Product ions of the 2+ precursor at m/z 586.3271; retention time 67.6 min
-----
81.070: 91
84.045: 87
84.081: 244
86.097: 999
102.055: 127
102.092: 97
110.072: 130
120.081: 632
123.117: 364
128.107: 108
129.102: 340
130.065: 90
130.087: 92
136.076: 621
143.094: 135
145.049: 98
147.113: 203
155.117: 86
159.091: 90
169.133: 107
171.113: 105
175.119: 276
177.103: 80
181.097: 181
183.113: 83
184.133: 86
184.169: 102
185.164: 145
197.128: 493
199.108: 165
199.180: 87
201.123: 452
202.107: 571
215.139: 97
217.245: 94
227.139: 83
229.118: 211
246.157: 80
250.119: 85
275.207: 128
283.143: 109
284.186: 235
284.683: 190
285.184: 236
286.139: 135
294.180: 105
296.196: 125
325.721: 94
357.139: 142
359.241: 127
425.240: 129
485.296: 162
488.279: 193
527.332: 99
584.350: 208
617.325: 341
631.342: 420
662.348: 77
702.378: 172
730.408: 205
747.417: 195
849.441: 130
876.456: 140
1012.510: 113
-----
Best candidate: [+26.0157]-LGVEYGPAAIR - 85%
Modifications: an acetaldehyde adduct on the N-terminus
Bond coverage: 7 of 10
Protein match: Arginase-2, mitochondrial (Arg2, O08691)
Residues: 40-50
Protein's organism: Mus musculus
Residues whose order the peaks leave open: L1-G2, P7-A8, A9-I10
Peak labels: E-H2O immonium 84.045; L/I immonium 86.097; E immonium 102.055; Y immonium 136.076; a2 169.133; y1 175.119; b2 197.128; GVE internal 286.139; b3 296.196; y3 359.241; b4 425.240; y5 527.332; y6 584.350; y7 747.417; y8 876.456

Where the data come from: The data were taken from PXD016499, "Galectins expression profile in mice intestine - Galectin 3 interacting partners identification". The sample is from Mus musculus. Enzyme: trypsin. The technique used to fragment the peptides was HCD.